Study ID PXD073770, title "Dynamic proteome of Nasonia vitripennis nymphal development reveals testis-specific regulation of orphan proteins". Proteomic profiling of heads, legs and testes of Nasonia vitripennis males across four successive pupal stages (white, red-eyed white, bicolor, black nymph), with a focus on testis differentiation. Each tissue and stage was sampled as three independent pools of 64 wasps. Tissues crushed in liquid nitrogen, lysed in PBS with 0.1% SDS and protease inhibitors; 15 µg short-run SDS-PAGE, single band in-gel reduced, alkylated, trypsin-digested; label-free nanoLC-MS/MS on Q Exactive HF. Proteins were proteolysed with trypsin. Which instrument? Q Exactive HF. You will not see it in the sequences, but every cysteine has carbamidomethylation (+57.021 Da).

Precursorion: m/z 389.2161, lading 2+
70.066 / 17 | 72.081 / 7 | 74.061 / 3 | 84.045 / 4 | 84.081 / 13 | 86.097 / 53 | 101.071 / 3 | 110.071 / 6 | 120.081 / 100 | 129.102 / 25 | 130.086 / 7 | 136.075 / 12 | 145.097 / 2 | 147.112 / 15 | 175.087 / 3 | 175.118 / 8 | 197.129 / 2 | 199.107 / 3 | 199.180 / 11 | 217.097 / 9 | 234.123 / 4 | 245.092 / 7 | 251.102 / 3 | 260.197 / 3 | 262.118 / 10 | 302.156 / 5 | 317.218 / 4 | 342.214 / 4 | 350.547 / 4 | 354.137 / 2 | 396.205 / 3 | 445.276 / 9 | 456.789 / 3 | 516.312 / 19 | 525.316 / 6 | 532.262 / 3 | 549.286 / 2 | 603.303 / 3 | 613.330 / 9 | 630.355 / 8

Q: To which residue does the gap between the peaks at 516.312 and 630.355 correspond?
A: The residue mass of asparagine (N) is 114.043, which matches the gap of 114.043.

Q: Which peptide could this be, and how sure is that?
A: FNAGAGLK (very high, 99%)

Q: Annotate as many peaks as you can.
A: y_1 (147.11), y_2 (260.20), y_3 (317.22), y_5 (445.28), y_6 (516.31), y_7 (630.36), b_2 (262.12), y_1-H2O (129.10), y_1-NH3 (130.09), y_7-NH3 (613.33), b_2-NH3 (245.09), a_2 (234.12), imm K-NH3 (84.08), imm L/I (86.10), imm F (120.08)

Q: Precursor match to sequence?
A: Theory gives m/z 389.2163; the error is then -0.6 ppm.

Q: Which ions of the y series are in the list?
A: y1, y2, y3, y5, y6 and y7.

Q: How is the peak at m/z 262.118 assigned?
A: At m/z 262.118: b_2, corresponding to the first 2 residues (FN), charge 1+.